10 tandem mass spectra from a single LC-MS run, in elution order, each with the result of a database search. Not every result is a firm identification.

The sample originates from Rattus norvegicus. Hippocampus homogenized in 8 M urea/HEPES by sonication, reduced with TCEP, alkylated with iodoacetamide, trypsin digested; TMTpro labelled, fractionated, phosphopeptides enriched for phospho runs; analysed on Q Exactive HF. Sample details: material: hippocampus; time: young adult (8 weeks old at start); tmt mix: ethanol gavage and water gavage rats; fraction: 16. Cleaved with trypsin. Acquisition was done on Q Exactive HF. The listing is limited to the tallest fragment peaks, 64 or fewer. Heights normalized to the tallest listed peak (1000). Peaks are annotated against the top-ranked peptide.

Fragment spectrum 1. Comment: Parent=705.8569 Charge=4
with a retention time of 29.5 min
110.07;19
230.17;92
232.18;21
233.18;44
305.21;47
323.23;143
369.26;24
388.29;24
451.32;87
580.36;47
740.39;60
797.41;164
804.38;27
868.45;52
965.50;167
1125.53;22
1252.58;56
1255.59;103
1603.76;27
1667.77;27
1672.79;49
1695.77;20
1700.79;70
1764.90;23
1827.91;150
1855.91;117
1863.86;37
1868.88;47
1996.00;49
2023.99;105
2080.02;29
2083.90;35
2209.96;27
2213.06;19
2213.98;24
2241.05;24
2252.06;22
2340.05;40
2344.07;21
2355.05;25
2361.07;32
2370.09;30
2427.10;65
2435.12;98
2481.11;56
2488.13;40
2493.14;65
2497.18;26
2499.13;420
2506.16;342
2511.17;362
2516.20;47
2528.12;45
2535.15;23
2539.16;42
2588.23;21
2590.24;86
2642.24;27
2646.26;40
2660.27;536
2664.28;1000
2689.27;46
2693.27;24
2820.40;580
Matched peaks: none
Possible identities: none found

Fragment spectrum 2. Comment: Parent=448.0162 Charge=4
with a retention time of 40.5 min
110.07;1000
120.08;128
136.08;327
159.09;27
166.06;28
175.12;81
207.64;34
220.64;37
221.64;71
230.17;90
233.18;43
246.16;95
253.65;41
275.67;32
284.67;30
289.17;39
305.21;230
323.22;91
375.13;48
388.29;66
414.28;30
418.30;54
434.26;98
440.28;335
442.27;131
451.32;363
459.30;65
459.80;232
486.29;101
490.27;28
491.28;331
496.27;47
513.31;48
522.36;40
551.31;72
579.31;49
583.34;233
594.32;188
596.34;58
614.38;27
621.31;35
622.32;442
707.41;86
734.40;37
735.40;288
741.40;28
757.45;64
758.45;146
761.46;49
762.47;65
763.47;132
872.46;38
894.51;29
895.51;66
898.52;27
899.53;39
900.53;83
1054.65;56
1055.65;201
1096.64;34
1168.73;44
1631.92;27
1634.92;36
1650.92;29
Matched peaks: none
Possible identities: unknown

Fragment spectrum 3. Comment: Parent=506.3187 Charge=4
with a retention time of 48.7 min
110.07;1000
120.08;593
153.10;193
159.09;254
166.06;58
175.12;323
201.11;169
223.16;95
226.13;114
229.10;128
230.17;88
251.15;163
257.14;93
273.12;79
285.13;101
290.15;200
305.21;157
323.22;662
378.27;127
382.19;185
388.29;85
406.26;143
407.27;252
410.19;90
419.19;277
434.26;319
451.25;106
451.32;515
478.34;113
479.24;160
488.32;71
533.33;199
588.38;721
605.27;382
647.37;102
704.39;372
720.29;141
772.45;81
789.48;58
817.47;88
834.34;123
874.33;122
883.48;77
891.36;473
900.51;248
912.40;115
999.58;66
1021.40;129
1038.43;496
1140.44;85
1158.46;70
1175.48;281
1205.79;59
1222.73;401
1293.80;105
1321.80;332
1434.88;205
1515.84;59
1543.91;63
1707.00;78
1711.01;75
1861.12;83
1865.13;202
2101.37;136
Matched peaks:
y1 +K[TMTpro] 451.32
y2 +H 588.38
b2 +[TMTpro]-ID 533.33
b6 1321.80
b7 +I 1434.88
a6 1293.80
QK[TMTpro]DL internal 789.48
imm(H) 110.07
tag ion 305.21
Possible identities:
- [TMTpro]-IDQK[TMTpro]DLIHK[TMTpro] (55%)

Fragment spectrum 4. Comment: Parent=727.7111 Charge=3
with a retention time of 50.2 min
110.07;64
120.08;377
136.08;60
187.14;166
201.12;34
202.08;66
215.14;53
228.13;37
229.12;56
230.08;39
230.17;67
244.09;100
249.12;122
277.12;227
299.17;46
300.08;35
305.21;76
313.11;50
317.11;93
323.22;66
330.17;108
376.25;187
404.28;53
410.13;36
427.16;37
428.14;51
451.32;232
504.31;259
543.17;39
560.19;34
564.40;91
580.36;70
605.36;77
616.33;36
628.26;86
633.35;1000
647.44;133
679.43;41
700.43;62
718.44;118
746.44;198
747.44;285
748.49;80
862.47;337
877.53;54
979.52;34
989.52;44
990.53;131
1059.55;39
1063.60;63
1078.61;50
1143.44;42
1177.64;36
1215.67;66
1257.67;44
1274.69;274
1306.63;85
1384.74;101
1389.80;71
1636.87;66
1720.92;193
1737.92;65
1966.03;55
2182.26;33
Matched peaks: none
Possible identities: none found

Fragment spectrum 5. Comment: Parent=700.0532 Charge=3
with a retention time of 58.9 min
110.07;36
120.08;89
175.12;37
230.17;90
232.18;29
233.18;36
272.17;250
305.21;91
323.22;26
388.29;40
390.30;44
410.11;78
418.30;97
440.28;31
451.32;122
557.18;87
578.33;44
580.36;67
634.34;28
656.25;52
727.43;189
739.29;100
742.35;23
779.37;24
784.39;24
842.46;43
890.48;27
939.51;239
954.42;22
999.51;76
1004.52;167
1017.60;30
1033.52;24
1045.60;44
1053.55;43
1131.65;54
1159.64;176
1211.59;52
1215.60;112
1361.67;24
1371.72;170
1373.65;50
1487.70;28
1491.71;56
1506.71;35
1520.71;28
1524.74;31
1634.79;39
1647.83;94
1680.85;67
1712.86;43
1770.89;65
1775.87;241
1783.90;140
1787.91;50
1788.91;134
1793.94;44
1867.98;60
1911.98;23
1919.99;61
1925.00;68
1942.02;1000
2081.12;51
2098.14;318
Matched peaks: none
Possible identities: none found

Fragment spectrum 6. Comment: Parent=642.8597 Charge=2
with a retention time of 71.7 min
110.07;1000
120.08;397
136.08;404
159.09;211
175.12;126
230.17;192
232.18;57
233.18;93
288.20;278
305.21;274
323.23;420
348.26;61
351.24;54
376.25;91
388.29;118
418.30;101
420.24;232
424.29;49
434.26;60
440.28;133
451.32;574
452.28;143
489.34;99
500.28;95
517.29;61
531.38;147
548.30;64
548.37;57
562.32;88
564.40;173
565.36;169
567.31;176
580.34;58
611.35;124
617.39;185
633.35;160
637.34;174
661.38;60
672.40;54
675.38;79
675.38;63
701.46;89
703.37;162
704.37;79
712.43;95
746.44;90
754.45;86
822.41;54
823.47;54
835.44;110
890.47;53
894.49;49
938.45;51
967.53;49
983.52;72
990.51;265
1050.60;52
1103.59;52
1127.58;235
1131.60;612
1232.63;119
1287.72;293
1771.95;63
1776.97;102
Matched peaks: none
Possible identities: no peptide assigned

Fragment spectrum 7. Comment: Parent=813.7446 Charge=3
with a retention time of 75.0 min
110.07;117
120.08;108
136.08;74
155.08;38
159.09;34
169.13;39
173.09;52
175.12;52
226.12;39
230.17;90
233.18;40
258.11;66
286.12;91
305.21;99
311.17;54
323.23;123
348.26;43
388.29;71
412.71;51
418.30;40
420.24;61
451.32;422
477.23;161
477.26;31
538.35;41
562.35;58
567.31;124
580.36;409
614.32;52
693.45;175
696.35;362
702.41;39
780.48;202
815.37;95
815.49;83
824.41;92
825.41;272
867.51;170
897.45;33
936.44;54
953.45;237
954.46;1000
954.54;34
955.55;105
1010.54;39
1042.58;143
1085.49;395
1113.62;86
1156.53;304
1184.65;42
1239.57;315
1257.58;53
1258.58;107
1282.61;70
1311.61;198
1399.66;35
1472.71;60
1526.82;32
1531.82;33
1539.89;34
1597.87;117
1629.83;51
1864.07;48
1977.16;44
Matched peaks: none
Possible identities: not identified

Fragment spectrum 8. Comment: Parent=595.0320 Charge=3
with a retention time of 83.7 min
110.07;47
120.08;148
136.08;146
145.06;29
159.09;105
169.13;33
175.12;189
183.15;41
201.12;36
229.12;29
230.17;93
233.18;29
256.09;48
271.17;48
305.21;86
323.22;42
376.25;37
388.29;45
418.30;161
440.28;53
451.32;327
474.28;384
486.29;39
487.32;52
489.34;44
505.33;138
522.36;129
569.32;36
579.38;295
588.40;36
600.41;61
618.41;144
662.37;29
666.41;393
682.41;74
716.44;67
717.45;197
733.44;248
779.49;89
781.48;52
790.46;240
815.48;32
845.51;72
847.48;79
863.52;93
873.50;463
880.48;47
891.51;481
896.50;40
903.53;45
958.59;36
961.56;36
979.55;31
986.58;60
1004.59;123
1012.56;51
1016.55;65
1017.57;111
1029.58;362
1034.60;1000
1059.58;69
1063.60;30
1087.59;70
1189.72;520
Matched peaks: none
Possible identities: no peptide assigned

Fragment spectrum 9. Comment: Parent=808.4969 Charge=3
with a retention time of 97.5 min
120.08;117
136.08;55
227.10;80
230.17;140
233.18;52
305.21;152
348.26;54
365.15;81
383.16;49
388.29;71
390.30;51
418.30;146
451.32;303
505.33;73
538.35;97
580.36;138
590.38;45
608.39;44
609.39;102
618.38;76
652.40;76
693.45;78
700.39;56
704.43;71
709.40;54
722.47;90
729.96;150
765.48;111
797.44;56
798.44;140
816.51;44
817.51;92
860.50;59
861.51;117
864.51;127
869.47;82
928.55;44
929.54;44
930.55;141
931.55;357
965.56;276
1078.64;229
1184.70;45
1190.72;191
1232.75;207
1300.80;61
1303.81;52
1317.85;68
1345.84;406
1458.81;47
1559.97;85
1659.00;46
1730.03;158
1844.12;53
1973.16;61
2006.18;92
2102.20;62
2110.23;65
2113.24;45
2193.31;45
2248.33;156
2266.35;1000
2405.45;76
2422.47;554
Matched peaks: none
Possible identities: none found

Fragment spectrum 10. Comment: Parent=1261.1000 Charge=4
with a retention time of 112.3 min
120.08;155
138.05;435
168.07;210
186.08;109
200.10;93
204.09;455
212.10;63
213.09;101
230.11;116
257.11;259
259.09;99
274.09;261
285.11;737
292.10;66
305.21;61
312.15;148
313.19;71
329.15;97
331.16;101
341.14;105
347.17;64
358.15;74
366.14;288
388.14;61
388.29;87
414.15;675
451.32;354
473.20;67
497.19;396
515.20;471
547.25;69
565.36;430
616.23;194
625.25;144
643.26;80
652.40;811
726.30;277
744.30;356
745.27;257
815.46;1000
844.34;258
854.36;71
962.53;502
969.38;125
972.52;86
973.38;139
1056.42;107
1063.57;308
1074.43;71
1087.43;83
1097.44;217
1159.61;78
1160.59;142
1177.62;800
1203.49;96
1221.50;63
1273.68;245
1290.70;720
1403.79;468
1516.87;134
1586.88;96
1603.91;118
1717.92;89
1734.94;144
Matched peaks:
y1 +K[TMTpro] 451.32
y2 +N 565.36
y3 +S 652.40
y4 +Y 815.46
y5 +F 962.53
y6 +T 1063.57
y7 +N 1177.62
y8 +I 1290.70
y9 +I 1403.79
y10 +L 1516.87
y11 +S 1603.91
y12 +M 1734.94
b2 +[Acetyl]-P[Oxidation]E 285.11
b3 +E 414.15
b4 +T 515.20
b5 +Q 643.26
b6 +T 744.30
y7-H2O 1159.61
y7-NH3 1160.59
y8-NH3 1273.68
y11-NH3 1586.88
y12-NH3 1717.92
b4-H2O 497.19
b5-H2O 625.25
b6-H2O 726.30
b7-H2O 854.36
b8-H2O 969.38
b9-H2O 1097.44
a2 257.11
QA internal 200.10
TQ-H2O internal 212.10
TQ internal 230.11
EE internal 259.09
IAQ internal 313.19
QAE internal 329.15
TQT internal 331.16
DQP internal 341.14
AFQ internal 347.17
EEE internal 388.14
QTQD internal 473.20
PMEEE internal 616.23
PMEEEE internal 745.27
imm(F) 120.08
tag ion 305.21
Possible identities:
- [Acetyl]-P[Oxidation]EETQTQDQPMEEEEVETFAFQAEIAQLMSLIINTFYSNK[TMTpro] (90%)
Explained intensity: 79%
Order taken from the database: P1-E2, Q7-L28